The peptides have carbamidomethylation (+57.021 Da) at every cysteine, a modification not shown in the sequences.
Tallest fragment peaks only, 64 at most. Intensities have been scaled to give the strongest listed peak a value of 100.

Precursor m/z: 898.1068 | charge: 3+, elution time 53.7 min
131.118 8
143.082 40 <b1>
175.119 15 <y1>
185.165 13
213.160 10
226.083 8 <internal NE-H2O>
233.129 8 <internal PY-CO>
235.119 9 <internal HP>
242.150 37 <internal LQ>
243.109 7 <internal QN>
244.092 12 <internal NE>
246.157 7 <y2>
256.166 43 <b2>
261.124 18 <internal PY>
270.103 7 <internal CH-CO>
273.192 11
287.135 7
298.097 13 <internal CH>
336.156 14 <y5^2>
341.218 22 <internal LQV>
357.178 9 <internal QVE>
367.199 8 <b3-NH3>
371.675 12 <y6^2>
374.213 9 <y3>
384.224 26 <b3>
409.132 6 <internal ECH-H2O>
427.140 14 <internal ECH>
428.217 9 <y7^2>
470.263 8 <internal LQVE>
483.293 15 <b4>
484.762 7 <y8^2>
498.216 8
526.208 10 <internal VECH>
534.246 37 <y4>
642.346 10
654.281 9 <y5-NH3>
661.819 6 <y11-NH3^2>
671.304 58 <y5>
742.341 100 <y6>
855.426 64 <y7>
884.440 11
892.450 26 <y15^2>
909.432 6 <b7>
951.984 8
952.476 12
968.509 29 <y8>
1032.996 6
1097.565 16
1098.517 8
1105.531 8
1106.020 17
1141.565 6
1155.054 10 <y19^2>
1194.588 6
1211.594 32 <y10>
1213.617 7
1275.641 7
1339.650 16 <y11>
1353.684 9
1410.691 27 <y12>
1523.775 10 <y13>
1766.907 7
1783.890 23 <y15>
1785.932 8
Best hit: (carb)-VLQVECHPYLAQNELIAHCQAR
Reliability: 0.99
Theoretical neutral mass: 2691.3010 Da | Precursor mass error: -0.9 ppm | Explained intensity: 81% | Bond coverage: 17 of 21 | From protein: Aldo-keto reductase family 1 member A1 (AKR1A1, P14550) | Protein positions: 182-203

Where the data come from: Taxon: Homo sapiens. Peptide fragmentation: HCD.